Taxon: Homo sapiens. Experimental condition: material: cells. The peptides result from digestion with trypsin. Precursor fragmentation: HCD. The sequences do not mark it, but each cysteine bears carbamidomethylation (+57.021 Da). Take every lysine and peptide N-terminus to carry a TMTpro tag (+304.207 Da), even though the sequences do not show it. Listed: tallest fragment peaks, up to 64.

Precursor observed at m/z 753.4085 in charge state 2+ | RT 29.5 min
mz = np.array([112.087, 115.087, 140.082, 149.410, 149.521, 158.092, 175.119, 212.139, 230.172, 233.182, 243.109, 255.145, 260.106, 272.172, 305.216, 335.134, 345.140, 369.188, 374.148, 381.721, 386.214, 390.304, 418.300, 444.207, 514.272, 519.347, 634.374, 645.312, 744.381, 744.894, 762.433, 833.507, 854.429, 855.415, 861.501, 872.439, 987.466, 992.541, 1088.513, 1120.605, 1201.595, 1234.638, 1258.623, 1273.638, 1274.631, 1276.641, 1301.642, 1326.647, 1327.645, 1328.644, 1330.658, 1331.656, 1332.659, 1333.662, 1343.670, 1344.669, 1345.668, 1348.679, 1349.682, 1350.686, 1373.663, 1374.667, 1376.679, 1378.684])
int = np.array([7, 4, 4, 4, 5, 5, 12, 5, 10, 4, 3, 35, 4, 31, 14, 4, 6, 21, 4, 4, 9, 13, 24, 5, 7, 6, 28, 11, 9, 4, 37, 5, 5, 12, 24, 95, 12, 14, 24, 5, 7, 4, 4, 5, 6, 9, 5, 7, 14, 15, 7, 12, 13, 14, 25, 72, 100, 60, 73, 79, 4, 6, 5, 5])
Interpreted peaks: y1 +R at 175.119 | y2 +P at 272.172 | y3 +N at 386.214 | y4 +Q at 514.272 | y5 +M at 645.312 | y6 +V at 744.381 | y7 +Q at 872.439 | y8 +D at 987.466 | y9 +T at 1088.513 | b1 +L at 418.300 | b2 +T at 519.347 | b3 +D at 634.374 | b4 +Q at 762.433 | b5 +V at 861.501 | b6 +M at 992.541 | b7 +Q at 1120.605 | b8 +N at 1234.638 | y1-NH3 at 158.092 | y2-NH3 at 255.145 | y3-NH3 at 369.188 | y7-NH3 at 855.415 | a1 at 390.304 | a5 at 833.507 | prec-NH3(2+) at 744.894 | internal QN at 243.109 | internal MQ at 260.106 | internal TDQ at 345.140 | internal MQN at 374.148 | internal TDQV at 444.207 | imm(R-NH3) at 112.087 | tag ion at 305.216
Candidates:
1) LTDQVMQNPR (0.99)
Modified residues: only the fixed ones; Calculated mass: 1504.7993 Da; Explained intensity: 45%; Cleavages seen: 9 of 9; Source protein: Nucleosome assembly protein 1-like 4 (NAP1L4, Q99733); Residues: 27-36